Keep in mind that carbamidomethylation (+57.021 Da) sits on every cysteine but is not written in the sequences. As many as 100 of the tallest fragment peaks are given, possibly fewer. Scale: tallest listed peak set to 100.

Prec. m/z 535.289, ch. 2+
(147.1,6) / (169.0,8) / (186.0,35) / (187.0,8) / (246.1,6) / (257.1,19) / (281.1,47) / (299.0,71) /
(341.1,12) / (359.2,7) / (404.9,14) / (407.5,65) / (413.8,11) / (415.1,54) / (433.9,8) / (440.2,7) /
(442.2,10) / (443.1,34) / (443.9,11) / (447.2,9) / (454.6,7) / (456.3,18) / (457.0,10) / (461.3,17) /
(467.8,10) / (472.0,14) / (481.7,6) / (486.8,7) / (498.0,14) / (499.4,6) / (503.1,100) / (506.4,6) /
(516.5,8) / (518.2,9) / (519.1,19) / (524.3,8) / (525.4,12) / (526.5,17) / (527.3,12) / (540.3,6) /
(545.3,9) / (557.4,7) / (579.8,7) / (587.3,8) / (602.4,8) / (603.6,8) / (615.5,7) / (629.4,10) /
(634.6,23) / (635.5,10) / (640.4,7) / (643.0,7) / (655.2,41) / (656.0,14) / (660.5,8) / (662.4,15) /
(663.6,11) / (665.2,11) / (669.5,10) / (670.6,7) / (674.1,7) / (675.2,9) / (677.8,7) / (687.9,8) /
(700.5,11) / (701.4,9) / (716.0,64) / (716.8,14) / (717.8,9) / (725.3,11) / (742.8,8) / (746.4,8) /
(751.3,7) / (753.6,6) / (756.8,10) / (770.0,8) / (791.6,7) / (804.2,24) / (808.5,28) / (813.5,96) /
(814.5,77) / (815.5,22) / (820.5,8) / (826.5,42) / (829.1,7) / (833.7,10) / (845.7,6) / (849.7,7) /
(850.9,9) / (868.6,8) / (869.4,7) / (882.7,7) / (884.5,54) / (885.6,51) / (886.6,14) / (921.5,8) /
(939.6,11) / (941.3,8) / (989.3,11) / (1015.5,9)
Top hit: GQAPEMPLVK, probability 99%
Formula: C47H80N12O14S | Matched intensity: 22% | Backbone bonds with an ion: 7 of 9 | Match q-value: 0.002 | Measured neutral mass: 1068.563 Da | Stretches of unproven order: G1-Q2, P4-E5
Ions assigned: 147.1 (y1) | 169.0 (b2-NH3) | 186.0 (b2) | 246.1 (y2) | 257.1 (b3) | 359.2 (y3) | 407.5 (y7²⁺) | 443.1 (y8²⁺) | 456.3 (y4) | 526.5 (precursor-H2O²⁺) | 587.3 (y5) | 813.5 (y7) | 884.5 (y8)

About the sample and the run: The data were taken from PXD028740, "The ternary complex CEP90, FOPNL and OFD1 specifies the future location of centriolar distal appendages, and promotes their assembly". Organism: Homo sapiens. Experimental condition: strain: HEK293 Flp-In T-REx; material: centrosome-nucleus complexes; extract: streptavidin pull-down (BioID). The proteins underwent trypsin digestion. Acquired on Orbitrap Fusion with CID. Fragment masses are of low resolution, good to about 0.5 m/z.